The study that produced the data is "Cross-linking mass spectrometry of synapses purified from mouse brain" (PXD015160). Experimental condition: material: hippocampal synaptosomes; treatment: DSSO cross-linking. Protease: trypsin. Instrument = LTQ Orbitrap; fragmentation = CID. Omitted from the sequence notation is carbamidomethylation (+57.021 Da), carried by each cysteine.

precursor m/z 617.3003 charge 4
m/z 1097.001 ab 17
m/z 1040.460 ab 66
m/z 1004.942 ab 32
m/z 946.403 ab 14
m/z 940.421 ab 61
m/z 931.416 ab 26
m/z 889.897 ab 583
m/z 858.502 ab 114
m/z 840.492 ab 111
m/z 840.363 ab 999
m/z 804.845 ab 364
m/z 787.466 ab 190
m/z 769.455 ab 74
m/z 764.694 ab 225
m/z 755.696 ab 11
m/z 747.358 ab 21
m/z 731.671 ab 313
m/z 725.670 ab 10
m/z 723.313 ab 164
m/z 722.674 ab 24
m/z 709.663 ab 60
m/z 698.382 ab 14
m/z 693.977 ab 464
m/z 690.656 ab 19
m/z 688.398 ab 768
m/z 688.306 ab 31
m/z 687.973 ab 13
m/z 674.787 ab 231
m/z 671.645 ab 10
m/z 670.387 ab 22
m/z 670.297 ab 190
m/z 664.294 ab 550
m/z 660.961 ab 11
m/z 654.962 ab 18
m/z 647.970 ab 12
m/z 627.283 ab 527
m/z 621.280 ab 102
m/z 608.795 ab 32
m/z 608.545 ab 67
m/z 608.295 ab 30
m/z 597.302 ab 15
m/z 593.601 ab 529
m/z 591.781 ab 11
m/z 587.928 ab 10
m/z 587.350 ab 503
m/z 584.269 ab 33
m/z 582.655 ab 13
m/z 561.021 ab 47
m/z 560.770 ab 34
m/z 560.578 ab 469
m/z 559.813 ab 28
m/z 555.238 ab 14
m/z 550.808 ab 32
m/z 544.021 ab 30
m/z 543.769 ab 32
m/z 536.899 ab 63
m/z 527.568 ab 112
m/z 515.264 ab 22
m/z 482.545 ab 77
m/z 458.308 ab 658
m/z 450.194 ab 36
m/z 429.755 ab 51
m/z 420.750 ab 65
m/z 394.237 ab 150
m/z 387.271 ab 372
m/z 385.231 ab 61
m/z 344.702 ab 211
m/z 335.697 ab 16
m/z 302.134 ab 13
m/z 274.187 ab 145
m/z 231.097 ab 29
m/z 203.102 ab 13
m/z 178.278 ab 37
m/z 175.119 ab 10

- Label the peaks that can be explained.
  175.119 → y1
203.102 → internal TE-28
231.097 → internal TE
274.187 → y2
302.134 → internal TEA
335.697 → y6-18^2
344.702 → y6^2
385.231 → y7-18^2
387.271 → y3
394.237 → y7^2
420.750 → y8-18^2
429.755 → y8^2
450.194 → b11^3
458.308 → y4
482.545 → b12^3
536.899 → b13^3
550.808 → y10-18^2
559.813 → y10^2
560.578 → b14^3
587.350 → y5
593.601 → b15^3
627.283 → b16^3
670.297 → b17^3
670.387 → y6-18
674.787 → b11^2
688.398 → y6
693.977 → b18^3
723.313 → b12^2
731.671 → b19^3
764.694 → b20^3
769.455 → y7-18
787.466 → y7
804.845 → b13^2
840.363 → b14^2
840.492 → y8-18
858.502 → y8
889.897 → b15^2
931.416 → b16-18^2
940.421 → b16^2
1004.942 → b17^2
1040.460 → b18^2
1097.001 → b19^2

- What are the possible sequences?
  FEDRRPSANCDPYAVTEAIVR
Chance of being right: 0.99

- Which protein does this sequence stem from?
  Glutamine synthetase (Glul, P15105), residues 337 to 357 (shared; other genes: 1).

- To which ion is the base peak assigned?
  The peak at m/z 840.363 comes from b14^2, that is, the first 14 residues (FEDRRPSANCDPYA), charge 2+.